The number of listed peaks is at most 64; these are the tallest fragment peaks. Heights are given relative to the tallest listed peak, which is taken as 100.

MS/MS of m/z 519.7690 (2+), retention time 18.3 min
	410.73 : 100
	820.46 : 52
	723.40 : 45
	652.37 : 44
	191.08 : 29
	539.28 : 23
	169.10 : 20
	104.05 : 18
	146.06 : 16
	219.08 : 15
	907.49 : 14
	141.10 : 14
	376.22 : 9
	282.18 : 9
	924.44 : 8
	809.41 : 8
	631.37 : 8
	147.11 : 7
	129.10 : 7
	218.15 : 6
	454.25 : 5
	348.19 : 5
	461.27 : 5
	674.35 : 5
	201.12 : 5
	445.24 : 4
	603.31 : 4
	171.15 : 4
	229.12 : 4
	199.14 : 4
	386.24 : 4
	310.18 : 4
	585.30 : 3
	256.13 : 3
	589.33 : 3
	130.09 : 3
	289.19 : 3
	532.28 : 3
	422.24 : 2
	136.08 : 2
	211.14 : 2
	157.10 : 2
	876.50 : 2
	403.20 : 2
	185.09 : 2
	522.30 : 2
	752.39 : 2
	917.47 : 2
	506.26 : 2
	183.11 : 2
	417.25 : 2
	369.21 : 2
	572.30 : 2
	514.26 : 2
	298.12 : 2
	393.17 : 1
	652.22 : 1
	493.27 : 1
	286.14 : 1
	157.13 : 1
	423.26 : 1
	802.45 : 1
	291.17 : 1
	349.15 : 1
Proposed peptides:
1) MSPALYSAAK, probability 99%
Modified residues: none
Theoretical neutral mass: 1037.5216 Da
Species: Akkermansia muciniphila
Assignments:
147.11  y1
218.15  y2
289.19  y3
376.22  y4
539.28  y5
652.37  y6
723.40  y7
820.46  y8
410.73  y8²⁺
907.49  y9
454.25  y9²⁺
219.08  b2
129.10  y1-H2O
130.09  y1-NH3
201.12  y2-NH3
802.45  y8-H2O
445.24  y9-H2O²⁺
298.12  b3-H2O
191.08  a2
141.10  internal PA-CO
157.10  internal SP-CO
169.10  internal PA
185.09  internal SP
256.13  internal SPA
282.18  internal PAL
369.21  internal SPAL
393.17  internal YSAA
532.28  internal PALYS
603.31  internal PALYSA
104.05  Imm-M
136.08  Imm-Y

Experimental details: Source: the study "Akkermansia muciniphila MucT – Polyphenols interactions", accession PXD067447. This one is from Akkermansia muciniphila ATCC BAA-835. Experimental condition: strain: MucT (ATCC BAA-835); material: cells; medium: basal medium; treatment: vehicle control; time: 21 h. Protein digestion was performed with trypsin. Which instrument and fragmentation? Orbitrap Exploris 480 and HCD.